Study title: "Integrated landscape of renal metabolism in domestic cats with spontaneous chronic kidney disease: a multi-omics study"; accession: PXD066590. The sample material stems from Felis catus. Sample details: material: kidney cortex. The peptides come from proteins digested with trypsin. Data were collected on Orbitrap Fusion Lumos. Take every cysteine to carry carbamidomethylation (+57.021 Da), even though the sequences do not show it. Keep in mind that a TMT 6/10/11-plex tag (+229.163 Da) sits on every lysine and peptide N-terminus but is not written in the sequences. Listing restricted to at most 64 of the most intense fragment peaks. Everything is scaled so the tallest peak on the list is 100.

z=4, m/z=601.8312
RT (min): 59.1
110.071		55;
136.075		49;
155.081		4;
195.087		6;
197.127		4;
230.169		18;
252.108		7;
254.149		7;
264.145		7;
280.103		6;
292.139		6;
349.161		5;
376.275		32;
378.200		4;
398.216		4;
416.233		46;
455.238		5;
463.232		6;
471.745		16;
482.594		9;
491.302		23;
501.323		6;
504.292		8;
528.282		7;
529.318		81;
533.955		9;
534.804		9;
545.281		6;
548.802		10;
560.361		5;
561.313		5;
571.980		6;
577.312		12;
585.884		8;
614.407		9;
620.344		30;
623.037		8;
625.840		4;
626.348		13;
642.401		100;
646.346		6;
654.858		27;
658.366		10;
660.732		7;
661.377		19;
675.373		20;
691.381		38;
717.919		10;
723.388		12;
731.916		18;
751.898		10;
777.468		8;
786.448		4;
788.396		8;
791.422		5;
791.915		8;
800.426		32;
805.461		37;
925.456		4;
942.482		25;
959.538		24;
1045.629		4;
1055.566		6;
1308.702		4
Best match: ADIIYPGHGPVIHNAEDK
Confidence in the match: very strong
Precursor mass error: +0.2 ppm
Cleavages seen: 15 of 17
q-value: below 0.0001
Source protein: Endoribonuclease LACTB2 (LACTB2, A0ABI7W6X0)
Location: 192-209
Precursor neutral mass: 2403.296 Da
Interpreted peaks:
642.401  b4
529.318  b3
110.071  imm(H)
136.075  imm(Y)
416.233  b2
691.381  y4
805.461  b5
376.275  y1
800.426  y13++
620.344  y3
654.858  y10++
942.482  y6
959.538  b7
491.302  y2
675.373  b11++
731.916  b12++
230.169  cleaved tag
471.745  y6++
626.348  y9++
577.312  b9++
723.388  y11++
548.802  b8++
751.898  y12++
614.407  a4
533.955  y13+++
482.594  y11+++
791.915  y13-NH3++
788.396  y5-NH3
777.468  a5
254.149  int. GPV
528.282  y7++
252.108  int. HN
545.281  int. PGHGPV
463.232  y6-NH3++
571.980  b14+++
1055.566  y7
501.323  a3
195.087  int. GH
292.139  int. PGH
646.346  y10-NH3++
561.313  int. PVIHN
791.422  y13-H2O++
349.161  int. PGHG
625.840  b10++
155.081  int. PG
197.127  int. PV
1308.702  y10
925.456  y6-NH3